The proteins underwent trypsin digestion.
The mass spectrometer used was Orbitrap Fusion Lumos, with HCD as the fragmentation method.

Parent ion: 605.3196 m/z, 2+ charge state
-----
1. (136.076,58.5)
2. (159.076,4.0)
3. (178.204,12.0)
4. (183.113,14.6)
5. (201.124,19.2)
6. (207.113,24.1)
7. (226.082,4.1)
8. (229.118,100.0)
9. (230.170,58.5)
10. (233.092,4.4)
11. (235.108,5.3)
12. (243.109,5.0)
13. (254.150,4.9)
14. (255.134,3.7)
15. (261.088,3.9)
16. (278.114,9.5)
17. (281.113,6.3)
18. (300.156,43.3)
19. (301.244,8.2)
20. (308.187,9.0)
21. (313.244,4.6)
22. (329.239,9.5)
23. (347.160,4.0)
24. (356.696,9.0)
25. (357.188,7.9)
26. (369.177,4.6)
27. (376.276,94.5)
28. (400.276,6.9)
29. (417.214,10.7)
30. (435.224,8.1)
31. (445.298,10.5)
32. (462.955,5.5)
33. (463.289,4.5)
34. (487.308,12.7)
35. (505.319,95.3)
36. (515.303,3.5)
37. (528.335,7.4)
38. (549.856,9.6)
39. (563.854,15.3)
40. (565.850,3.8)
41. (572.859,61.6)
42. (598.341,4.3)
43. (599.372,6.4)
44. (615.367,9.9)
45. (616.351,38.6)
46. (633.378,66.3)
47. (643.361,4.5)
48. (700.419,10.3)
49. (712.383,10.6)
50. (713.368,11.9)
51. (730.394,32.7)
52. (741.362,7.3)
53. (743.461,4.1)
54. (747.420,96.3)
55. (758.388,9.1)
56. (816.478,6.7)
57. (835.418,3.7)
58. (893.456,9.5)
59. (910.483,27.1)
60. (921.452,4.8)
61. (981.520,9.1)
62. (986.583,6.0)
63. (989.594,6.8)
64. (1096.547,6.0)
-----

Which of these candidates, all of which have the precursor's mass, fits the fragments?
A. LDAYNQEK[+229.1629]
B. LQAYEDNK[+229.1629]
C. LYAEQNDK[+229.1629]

A; LDAYNQEK[+229.1629]. b and y ion matches: 9 for A, 2 for B and 2 for C.

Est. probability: 99%
Peak assignments: y1 at 376.276 | y2 at 505.319 | y3 at 633.378 | y4 at 747.420 | y5 at 910.483 | y6 at 981.520 | y7 at 1096.547 | b2 at 229.118 | b3 at 300.156 | y2-H2O at 487.308 | y3-H2O at 615.367 | y3-NH3 at 616.351 | y4-NH3 at 730.394 | y5-NH3 at 893.456 | a2 at 201.124 | int(AY-CO) at 207.113 | int(AY) at 235.108 | int(NQ) at 243.109 | int(YN) at 278.114 | imm. Y at 136.076 | intact tag at 230.170